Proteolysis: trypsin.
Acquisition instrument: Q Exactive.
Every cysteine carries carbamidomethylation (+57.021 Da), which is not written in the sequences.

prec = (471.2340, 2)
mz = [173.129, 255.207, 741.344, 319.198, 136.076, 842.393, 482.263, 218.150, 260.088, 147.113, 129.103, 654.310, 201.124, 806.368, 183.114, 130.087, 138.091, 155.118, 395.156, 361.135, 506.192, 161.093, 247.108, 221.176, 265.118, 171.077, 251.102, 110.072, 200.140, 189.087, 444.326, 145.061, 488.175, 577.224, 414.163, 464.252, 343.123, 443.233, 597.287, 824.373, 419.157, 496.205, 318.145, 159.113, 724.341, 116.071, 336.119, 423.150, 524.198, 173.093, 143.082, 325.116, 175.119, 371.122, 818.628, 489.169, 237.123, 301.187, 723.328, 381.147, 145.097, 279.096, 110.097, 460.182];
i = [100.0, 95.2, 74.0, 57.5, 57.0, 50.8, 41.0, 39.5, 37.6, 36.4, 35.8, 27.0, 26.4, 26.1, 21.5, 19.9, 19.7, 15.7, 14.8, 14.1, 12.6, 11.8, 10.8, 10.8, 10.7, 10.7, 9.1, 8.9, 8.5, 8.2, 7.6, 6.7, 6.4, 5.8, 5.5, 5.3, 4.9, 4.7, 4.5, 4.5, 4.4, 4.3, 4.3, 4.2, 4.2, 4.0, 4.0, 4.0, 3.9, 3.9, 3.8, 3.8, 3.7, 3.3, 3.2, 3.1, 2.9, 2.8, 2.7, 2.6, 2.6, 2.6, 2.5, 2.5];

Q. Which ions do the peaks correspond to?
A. 147.113 (y1) | 218.150 (y2) | 319.198 (y3) | 482.263 (y4) | 597.287 (y5) | 654.310 (y6) | 741.344 (y7) | 842.393 (y8) | 201.124 (b2) | 129.103 (y1-H2O) | 130.087 (y1-NH3) | 200.140 (y2-H2O) | 301.187 (y3-H2O) | 464.252 (y4-H2O) | 723.328 (y7-H2O) | 824.373 (y8-H2O) | 183.114 (b2-H2O) | 173.129 (a2) | 145.061 (int(SG)) | 145.097 (int(TA-CO)) | 161.093 (int(TS-CO)) | 171.077 (int(TS-H2O)) | 173.093 (int(TA)) | 189.087 (int(TS)) | 237.123 (int(YT-CO)) | 247.108 (int(YT-H2O)) | 251.102 (int(DY-CO)) | 260.088 (int(SGD)) | 265.118 (int(YT)) | 279.096 (int(DY)) | 336.119 (int(GDY)) | 361.135 (int(TSGD)) | 423.150 (int(SGDY)) | 136.076 (imm Y)

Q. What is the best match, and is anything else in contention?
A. VTSGDYTAK
Chance of being right: 0.99